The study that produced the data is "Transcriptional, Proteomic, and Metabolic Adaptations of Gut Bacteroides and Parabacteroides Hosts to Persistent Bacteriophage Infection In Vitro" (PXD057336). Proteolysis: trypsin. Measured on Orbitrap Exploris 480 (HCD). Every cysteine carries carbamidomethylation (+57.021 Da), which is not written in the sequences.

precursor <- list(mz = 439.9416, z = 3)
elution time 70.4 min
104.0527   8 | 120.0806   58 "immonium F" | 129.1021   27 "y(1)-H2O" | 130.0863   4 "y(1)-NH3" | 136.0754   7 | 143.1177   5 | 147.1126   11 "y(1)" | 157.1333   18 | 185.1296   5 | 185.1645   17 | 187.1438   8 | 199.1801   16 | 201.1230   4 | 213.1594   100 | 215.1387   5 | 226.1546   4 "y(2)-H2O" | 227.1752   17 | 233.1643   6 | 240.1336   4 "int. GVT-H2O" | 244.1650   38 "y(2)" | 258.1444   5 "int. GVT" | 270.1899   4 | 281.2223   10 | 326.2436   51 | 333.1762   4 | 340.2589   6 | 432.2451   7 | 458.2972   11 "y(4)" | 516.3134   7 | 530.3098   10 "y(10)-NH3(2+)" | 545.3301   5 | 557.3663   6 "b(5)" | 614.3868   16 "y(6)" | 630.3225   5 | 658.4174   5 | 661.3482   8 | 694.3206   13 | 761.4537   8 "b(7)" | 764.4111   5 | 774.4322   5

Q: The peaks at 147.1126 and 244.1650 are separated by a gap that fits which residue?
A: Measured gap 97.0524 versus residue mass 97.0528: a match to proline (P).

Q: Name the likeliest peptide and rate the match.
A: LKTLTFGVTIPK (confident)

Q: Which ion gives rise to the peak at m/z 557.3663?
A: The ion b(5) accounts for m/z 557.3663: the first 5 residues (LKTLT), charge 1+.

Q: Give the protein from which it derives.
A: SusC/RagA family TonB-linked outer membrane protein (EAJ06_20580, A0A4Q5H6J5, Bacteroides intestinalis), residues 1050 to 1061; the same sequence is also encoded elsewhere (other genes: 2).